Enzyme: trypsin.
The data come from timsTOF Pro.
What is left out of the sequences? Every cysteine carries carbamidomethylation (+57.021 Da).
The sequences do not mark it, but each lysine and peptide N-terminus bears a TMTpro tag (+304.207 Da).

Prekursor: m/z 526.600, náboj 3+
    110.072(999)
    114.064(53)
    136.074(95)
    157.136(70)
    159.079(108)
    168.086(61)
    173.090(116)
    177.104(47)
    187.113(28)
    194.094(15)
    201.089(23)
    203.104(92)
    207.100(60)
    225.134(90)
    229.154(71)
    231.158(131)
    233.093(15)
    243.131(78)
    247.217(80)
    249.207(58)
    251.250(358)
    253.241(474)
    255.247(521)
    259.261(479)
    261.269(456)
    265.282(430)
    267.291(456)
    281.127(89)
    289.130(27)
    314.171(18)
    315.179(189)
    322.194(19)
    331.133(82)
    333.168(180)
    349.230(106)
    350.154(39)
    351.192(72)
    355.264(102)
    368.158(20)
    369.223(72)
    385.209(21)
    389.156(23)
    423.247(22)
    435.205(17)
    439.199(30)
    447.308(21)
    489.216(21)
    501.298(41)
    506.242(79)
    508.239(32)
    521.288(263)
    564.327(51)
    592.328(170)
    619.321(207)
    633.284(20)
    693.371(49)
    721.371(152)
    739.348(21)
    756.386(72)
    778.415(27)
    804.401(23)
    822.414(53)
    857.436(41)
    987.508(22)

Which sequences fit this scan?
* TDAETHLAEMR (confidence 0.99)

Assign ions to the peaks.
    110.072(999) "imm. H"
    114.064(53) "?"
    136.074(95) "?"
    157.136(70) "?"
    159.079(108) "?"
    168.086(61) "?"
    173.090(116) "?"
    177.104(47) "?"
    187.113(28) "?"
    194.094(15) "?"
    201.089(23) "?"
    203.104(92) "?"
    207.100(60) "?"
    225.134(90) "?"
    229.154(71) "?"
    231.158(131) "?"
    233.093(15) "?"
    243.131(78) "?"
    247.217(80) "?"
    249.207(58) "?"
    251.250(358) "?"
    253.241(474) "?"
    255.247(521) "?"
    259.261(479) "?"
    261.269(456) "?"
    265.282(430) "?"
    267.291(456) "?"
    281.127(89) "?"
    289.130(27) "y2-NH3"
    314.171(18) "internal LAE"
    315.179(189) "?"
    322.194(19) "?"
    331.133(82) "?"
    333.168(180) "?"
    349.230(106) "?"
    350.154(39) "?"
    351.192(72) "?"
    355.264(102) "?"
    368.158(20) "internal ETH"
    369.223(72) "?"
    385.209(21) "?"
    389.156(23) "?"
    423.247(22) "?"
    435.205(17) "y3"
    439.199(30) "?"
    447.308(21) "?"
    489.216(21) "y4-NH3"
    501.298(41) "?"
    506.242(79) "y4"
    508.239(32) "?"
    521.288(263) "b2"
    564.327(51) "a3"
    592.328(170) "b3"
    619.321(207) "y5"
    633.284(20) "?"
    693.371(49) "a4"
    721.371(152) "b4"
    739.348(21) "y6-NH3"
    756.386(72) "y6"
    778.415(27) "?"
    804.401(23) "b5-H2O"
    822.414(53) "b5"
    857.436(41) "y7"
    987.508(22) "?"

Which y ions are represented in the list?
y3, y4, y5, y6 and y7.

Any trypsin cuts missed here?
No missed sites.

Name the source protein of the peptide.
Nuclear mitotic apparatus protein 1 (I79_017912, G3I3A8), residues 1378 to 1388 (shared; other genes: 4).